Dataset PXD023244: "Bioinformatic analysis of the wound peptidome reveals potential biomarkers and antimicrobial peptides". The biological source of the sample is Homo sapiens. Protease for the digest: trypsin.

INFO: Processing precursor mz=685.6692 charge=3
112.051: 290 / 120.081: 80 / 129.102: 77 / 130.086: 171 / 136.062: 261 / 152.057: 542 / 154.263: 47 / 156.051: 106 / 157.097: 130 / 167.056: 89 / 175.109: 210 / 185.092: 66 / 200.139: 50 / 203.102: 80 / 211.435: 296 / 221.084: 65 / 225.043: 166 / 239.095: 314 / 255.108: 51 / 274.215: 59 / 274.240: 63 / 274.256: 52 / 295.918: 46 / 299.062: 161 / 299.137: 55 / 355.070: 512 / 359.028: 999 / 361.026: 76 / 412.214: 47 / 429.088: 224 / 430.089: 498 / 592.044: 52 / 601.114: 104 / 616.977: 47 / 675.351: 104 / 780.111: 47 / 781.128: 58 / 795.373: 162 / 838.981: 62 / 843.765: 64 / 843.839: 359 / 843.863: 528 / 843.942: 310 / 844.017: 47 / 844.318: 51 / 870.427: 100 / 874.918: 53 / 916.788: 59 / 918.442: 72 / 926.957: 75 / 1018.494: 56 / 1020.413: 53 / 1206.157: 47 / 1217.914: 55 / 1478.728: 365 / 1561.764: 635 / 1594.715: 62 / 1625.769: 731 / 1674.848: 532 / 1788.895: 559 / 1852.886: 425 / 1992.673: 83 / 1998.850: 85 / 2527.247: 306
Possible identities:
#1 TTNIM(+15.99)EILRGDFSSANNR (0.50)
Measured neutral mass: 2053.986 Da
What each peak is:
112.051: 290 <?> / 120.081: 80 <imm F> / 129.102: 77 <?> / 130.086: 171 <?> / 136.062: 261 <?> / 152.057: 542 <?> / 154.263: 47 <?> / 156.051: 106 <?> / 157.097: 130 <?> / 167.056: 89 <?> / 175.109: 210 <a2> / 185.092: 66 <b2-18> / 200.139: 50 <?> / 203.102: 80 <b2> / 211.435: 296 <?> / 221.084: 65 <?> / 225.043: 166 <?> / 239.095: 314 <?> / 255.108: 51 <?> / 274.215: 59 <?> / 274.240: 63 <?> / 274.256: 52 <?> / 295.918: 46 <?> / 299.062: 161 <?> / 299.137: 55 <b3-18> / 355.070: 512 <?> / 359.028: 999 <?> / 361.026: 76 <?> / 412.214: 47 <b4-18> / 429.088: 224 <?> / 430.089: 498 <?> / 592.044: 52 <?> / 601.114: 104 <?> / 616.977: 47 <?> / 675.351: 104 <y12^2> / 780.111: 47 <?> / 781.128: 58 <?> / 795.373: 162 <y7> / 838.981: 62 <?> / 843.765: 64 <?> / 843.839: 359 <?> / 843.863: 528 <?> / 843.942: 310 <?> / 844.017: 47 <?> / 844.318: 51 <?> / 870.427: 100 <?> / 874.918: 53 <b16-18^2> / 916.788: 59 <?> / 918.442: 72 <y16-17^2> / 926.957: 75 <y16^2> / 1018.494: 56 <?> / 1020.413: 53 <?> / 1206.157: 47 <?> / 1217.914: 55 <?> / 1478.728: 365 <y13> / 1561.764: 635 <y14-64> / 1594.715: 62 <?> / 1625.769: 731 <y14> / 1674.848: 532 <y15-64> / 1788.895: 559 <y16-64> / 1852.886: 425 <y16> / 1992.673: 83 <?> / 1998.850: 85 <?> / 2527.247: 306 <?>